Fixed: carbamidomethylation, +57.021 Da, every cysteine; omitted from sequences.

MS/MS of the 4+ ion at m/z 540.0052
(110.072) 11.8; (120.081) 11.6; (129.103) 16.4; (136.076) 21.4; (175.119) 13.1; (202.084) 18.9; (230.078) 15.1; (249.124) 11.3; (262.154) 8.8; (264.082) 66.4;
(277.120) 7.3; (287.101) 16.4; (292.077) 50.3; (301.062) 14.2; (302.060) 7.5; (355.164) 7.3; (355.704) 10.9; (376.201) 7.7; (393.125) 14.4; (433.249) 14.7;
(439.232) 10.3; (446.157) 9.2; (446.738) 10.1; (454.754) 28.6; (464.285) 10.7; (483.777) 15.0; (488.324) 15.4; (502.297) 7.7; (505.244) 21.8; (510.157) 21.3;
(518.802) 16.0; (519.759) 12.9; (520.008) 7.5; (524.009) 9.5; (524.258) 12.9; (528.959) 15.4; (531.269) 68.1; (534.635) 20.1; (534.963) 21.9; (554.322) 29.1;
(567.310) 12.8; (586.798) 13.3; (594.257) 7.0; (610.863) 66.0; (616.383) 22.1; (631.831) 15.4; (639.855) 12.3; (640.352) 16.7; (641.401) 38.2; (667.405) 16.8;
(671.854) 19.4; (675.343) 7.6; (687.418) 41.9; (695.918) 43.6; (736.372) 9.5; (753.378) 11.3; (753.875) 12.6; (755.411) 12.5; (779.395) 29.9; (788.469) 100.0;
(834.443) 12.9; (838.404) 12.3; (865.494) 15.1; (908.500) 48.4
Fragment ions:
y1 +R	175.119
y2 +S	262.154
y3 +N	376.201
y4 +E	505.244
b7	755.411
b8 2+ +H	446.738
b10 2+ +LQ	567.310
b11 2+ +E	631.831
b13 2+ +QD	753.378
b4-NH3 2+	249.124
precursor-CH4SO 4+	524.009
immonium H	110.072
precursor-CH4SO 4+ 13C	524.258
b13 2+ 13C	753.875
Sequence: DRLEGAIHLQEQDM(+15.99)ENSR, probable, 90%
Calculated monoisotopic mass: 2155.9916 Da
Error: +0.0 ppm
Share of listed intensity explained: 13%
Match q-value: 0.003
Taxon: Homo sapiens
Order not shown by the fragments: D1-I7, L9-Q10, Q12-D13

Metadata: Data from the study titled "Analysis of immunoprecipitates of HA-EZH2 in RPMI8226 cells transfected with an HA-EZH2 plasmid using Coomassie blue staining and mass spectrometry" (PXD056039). Taxonomy: Homo sapiens. The peptides result from digestion with trypsin. Fragmentation was carried out by HCD, with LTQ Orbitrap as the instrument.